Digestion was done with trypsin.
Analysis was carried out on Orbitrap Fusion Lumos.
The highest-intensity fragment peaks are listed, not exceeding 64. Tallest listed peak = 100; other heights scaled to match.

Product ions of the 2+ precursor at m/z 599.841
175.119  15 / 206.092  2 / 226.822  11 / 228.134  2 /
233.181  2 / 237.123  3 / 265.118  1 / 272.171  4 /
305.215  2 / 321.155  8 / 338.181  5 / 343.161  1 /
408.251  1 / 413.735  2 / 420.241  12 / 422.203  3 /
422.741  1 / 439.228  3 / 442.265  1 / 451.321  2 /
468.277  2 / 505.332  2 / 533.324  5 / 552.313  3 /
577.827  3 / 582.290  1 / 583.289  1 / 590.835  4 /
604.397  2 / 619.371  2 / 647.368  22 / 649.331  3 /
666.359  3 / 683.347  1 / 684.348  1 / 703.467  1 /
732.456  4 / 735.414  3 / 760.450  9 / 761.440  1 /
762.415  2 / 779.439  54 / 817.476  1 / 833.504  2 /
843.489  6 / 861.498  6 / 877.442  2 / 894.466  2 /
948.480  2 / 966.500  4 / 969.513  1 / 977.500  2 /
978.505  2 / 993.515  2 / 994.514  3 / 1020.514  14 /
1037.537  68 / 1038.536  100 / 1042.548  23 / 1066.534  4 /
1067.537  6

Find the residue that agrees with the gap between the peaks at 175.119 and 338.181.
The difference is 163.062, which corresponds to tyrosine (Y), residue mass 163.063.

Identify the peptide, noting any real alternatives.
[TMTpro]-DLNLTYR
Reliability: 99%

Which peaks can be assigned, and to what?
{"y(1)": 175.119, "y(2)": 338.181, "y(3)": 439.228, "y(4)": 552.313, "y(5)": 666.359, "y(6)": 779.439, "b(1)": 420.241, "b(2)": 533.324, "b(3)": 647.368, "b(4)": 760.450, "b(5)": 861.498, "y(2)-NH3": 321.155, "y(3)-NH3": 422.203, "y(5)-NH3": 649.331, "y(6)-NH3": 762.415, "b(5)-H2O": 843.489, "a(2)": 505.332, "a(3)": 619.371, "a(4)": 732.456, "a(5)": 833.504, "precursor-H2O^2+": 590.835, "LNLT internal": 442.265, "intact tag": 305.215}